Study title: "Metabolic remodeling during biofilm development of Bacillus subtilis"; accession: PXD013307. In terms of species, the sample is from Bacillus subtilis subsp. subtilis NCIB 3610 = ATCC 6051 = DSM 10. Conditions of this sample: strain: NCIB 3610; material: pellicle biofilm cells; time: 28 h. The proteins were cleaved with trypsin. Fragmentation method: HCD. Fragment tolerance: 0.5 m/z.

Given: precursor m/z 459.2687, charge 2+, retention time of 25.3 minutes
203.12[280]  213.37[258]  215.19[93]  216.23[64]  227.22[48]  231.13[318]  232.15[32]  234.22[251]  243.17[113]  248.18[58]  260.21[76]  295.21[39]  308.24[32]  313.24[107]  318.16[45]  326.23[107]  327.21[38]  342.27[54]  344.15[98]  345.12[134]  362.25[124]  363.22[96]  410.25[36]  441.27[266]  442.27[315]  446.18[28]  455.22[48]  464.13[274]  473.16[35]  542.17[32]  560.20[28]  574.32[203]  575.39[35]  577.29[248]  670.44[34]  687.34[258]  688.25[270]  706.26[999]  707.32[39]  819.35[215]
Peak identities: 203.12 [a2]; 231.13 [b2]; 248.18 [y2]; 326.23 [b3-H2O]; 344.15 [b3]; 345.12 [y3-NH3]; 362.25 [y3]; 574.32 [y5]; 575.39 [y5 isotope]; 687.34 [y6]
Best hit: TEIIVNTK
Reliability: very likely
Theoretical neutral mass: 916.5229 Da; Error: -0.1 ppm; Intensity explained: 28%; Backbone bonds with an ion: 4 of 7; Protein match: Beta sliding clamp (dnaN, P05649); Organism: Bacillus subtilis; Observed mass: 916.523 Da; Order not fixed by the main ion series: T1-E2, I4-V5, T7-K8